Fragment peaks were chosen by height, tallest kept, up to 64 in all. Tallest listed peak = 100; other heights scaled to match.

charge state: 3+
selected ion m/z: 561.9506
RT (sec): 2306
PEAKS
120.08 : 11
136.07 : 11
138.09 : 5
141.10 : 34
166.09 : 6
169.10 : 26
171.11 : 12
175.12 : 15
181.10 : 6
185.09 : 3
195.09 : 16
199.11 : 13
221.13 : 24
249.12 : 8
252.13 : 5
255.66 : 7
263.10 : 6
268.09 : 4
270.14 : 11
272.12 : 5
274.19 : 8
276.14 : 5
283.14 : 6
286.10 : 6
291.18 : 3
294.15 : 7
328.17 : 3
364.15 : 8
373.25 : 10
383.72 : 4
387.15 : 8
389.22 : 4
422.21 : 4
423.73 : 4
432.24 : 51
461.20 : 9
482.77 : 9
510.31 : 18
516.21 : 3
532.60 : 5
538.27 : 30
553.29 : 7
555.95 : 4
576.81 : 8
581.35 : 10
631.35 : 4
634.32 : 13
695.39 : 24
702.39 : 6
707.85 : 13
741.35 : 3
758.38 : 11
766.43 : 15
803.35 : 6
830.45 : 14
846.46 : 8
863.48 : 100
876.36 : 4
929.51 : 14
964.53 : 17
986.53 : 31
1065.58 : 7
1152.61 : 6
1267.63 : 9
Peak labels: 175.12 = y1 | 274.19 = y2 | 373.25 = y3 | 510.31 = y4 | 255.66 = y4++ | 581.35 = y5 | 291.18 = y5++ | 695.39 = y6 | 766.43 = y7 | 383.72 = y7++ | 863.48 = y8 | 432.24 = y8++ | 964.53 = y9 | 482.77 = y9++ | 1065.58 = y10 | 1152.61 = y11 | 576.81 = y11++ | 1267.63 = y12 | 634.32 = y12++ | 707.85 = y13++ | 758.38 = y14++ | 538.27 = y15+++ | 169.10 = b2 | 270.14 = b3 | 846.46 = y8-NH3 | 423.73 = y8-NH3++ | 252.13 = b3-H2O | 803.35 = b8-H2O | 141.10 = a2 | 555.95 = prec-H2O+++ | 171.11 = internal-PT-CO | 181.10 = internal-PT-H2O | 199.11 = internal-PT | 221.13 = internal-TF-CO | 249.12 = internal-TF | 263.10 = internal-FD | 283.14 = internal-PAN | 364.15 = internal-TFD | 422.21 = internal-NAHV | 461.20 = internal-PTFD | 120.08 = immonium F
Peptide call: APTFDSTTPANAHVVR
Confidence: very high
Could also be: none found
Theoretical neutral mass: 1682.8376 Da
Explained intensity: 77%
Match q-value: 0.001
Protein: Uncharacterized protein (NVIE_016740, A0A060HS03)
Termini: one end was not made by the enzyme
Order not shown by the fragments: none

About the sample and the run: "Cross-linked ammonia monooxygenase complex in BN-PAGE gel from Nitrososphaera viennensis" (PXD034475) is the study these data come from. The specimen is from Nitrososphaera viennensis EN76. Recorded for this sample: strain: EN76; material: membrane protein complex (ammonia monooxygenase band); treatment: DSSO cross-linking; medium: freshwater medium with ammonium chloride and pyruvate, continuous culture; extract: DDM membrane extract, BN-PAGE band 7. Proteins were proteolysed with trypsin. Instrument: Q Exactive HF (fragmentation by HCD).